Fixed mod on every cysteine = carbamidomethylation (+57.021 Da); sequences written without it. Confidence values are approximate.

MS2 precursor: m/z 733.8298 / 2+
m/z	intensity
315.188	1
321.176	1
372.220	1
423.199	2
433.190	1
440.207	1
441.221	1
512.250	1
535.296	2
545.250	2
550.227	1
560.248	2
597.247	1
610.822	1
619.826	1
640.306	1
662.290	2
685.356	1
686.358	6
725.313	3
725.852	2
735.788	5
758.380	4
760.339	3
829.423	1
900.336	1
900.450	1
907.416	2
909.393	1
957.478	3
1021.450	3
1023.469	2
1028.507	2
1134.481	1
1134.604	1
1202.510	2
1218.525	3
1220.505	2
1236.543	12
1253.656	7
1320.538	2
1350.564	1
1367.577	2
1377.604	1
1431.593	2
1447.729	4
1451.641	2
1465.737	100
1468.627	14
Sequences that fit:
  VMSQNFTNCHTK 0.99
Modified residues: only the fixed ones; Mass error: +0.6 ppm; Matched intensity: 16%; Bond coverage: 7 of 11; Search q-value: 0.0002; Protein: Ras GTPase-activating protein-binding protein 1 (G3BP1, Q13283); Location: 65-76; Organism: Homo sapiens; Observed mass: 1465.645 Da; Stretches of unproven order: S3-Q4, T7-N8, C9-T11
Peak assignments: {"y4": 545.250, "b5": 560.248, "parent-NH3++": 725.313, "y6": 760.339, "y7": 907.416, "y8": 1021.450, "y10-H2O": 1218.525, "y10": 1236.543, "b11": 1320.538, "y11-NH3": 1350.564, "y11": 1367.577}

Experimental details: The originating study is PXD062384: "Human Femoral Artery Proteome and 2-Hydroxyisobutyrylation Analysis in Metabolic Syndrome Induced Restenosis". The analysed material came from Homo sapiens. For digestion, trypsin was used. Mass spectrometer: timsTOF Pro. Note that fragments of known charge are reported as if singly charged.